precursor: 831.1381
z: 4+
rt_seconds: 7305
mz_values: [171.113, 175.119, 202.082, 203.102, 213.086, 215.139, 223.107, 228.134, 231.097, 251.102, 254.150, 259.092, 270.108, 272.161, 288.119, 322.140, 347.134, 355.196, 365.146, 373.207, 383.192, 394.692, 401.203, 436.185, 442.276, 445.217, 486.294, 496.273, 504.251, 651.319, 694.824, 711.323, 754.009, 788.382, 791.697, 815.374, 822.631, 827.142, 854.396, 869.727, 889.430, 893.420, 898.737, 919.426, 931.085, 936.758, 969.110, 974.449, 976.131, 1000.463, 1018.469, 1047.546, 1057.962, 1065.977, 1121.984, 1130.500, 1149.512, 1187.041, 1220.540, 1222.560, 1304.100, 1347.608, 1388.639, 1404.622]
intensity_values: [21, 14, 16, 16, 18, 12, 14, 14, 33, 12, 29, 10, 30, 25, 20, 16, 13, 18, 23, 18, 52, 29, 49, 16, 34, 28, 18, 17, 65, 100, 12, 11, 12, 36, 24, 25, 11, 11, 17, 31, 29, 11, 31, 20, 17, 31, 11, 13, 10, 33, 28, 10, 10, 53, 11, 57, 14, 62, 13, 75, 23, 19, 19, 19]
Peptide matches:
  LGTEINSYALEMYERYPAAMETHFGGSQR | confident, 99%
Modified residues: none; Calculated monoisotopic mass: 3320.5230 Da; Bonds covered: 21 of 28; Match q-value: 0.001; From protein: McrA (mcrA, G3EKH7); Observed mass: 3320.523 Da; Residues whose order the peaks leave open: L1-G2, Y13-E14, R15-Y16, P17-A18, G25-Q28
Annotation: 171.113 b2 | 175.119 y1 | 202.082 internal NS | 203.102 internal TE-CO | 213.086 internal TE-H2O | 223.107 internal SY-CO | 228.134 internal IN | 231.097 internal TE | 251.102 internal SY | 254.150 b3-H2O | 270.108 internal GTE-H2O | 272.161 b3 | 288.119 internal GTE | 322.140 internal SYA | 347.134 internal NSY-H2O | 365.146 internal NSY | 373.207 a4 | 383.192 b4-H2O | 394.692 y7++ | 401.203 b4 | 436.185 internal NSYA | 445.217 y8++ | 496.273 b5-H2O | 504.251 y5 | 651.319 y6 | 694.824 y13++ | 754.009 y19+++ | 788.382 y7 | 791.697 y20+++ | 815.374 y21+++ | 854.396 y15++ | 869.727 y22+++ | 889.430 y8 | 898.737 y23+++ | 936.758 y24+++ | 974.449 y25+++ | 1000.463 y17++ | 1018.469 y9 | 1065.977 y18++ | 1121.984 y19-NH3++ | 1130.500 y19++ | 1149.512 y10 | 1187.041 y20++ | 1220.540 y11 | 1222.560 y21++ | 1304.100 y22++ | 1347.608 y23++ | 1388.639 y13 | 1404.622 y24++

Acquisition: The study asks what drives the large variation in nucleoid-associated protein (NAP) abundance across archaea, combining phylogenomics with quantitative proteomics. This deposit holds whole-cell extract proteomes of Methanomassiliicoccus luminyensis, used to measure relative NAP investment as a fraction of total protein. The sample: organism: Methanomassiliicoccus luminyensis; strain: DSM 25720; material: cells; extract: whole cell extract; time: 10 days growth. enzyme=trypsin. MS2 spectra: HCD, acquired on Q Exactive.